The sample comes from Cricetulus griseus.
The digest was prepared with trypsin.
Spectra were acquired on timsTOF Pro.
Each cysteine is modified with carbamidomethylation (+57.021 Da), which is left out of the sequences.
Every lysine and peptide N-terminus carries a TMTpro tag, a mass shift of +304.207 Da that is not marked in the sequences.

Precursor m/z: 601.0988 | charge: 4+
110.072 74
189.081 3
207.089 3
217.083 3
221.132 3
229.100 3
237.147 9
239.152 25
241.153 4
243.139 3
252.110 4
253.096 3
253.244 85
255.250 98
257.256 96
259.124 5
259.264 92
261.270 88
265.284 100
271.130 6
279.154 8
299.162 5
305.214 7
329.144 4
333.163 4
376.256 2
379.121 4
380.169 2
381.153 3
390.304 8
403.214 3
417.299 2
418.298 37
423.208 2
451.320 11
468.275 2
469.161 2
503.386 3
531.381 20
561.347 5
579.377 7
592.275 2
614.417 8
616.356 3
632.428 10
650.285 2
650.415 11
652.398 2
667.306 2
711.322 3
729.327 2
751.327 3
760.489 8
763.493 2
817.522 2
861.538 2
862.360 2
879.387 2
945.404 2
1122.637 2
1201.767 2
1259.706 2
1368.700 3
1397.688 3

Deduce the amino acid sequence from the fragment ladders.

The precursor appears at m/z 601.0988 with charge 4+; its neutral mass is 2400.366 Da.

With water plus a proton (19.018) as the starting point, the y ladder from the C-terminus reads:
y1 451.320: +432.302 = K(+304.21)
y2 579.377: +128.057 = Q
y3 650.415: +71.038 = A
y4 763.493: +113.078 = L/I
Delta mass, final y ion to intact peptide (MH+): 1637.88 = a gap of unknown composition

Take a proton (1.007) as the start and read the b series from the N-terminus:
b1 418.298: +417.291 = L/I with the terminal +304.21
b2 531.381: +113.083 = L/I
b3 632.428: +101.047 = T
b4 760.489: +128.061 = Q
b5 861.538: +101.049 = T
b7 1122.637: +261.099 = a gap (could be F + N, in either order)
b8 1259.706: +137.069 = H

The complement of y 763.493 lies 379.18 from b 1259.706: a gap of unknown composition

Partial sequence: LLTQT{261.099}H{379.18}LAQK. Mass does not tell L from I, so L stands for either.

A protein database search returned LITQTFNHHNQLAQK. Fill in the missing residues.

FN weighs 261.111, for the gap of 261.099.
HNQ weighs 379.160, for the gap of 379.18.
The peptide's calculated mass is 2400.352 Da.

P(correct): 0.99
Ions assigned:
- 110.072: H immonium
- 305.214: intact tag
- 380.169: internal HNQ
- 390.304: a1
- 418.298: b1
- 451.320: y1
- 503.386: a2
- 531.381: b2
- 579.377: y2
- 614.417: b3-18
- 632.428: b3
- 650.415: y3
- 760.489: b4
- 763.493: y4
- 861.538: b5
- 1122.637: b7
- 1259.706: b8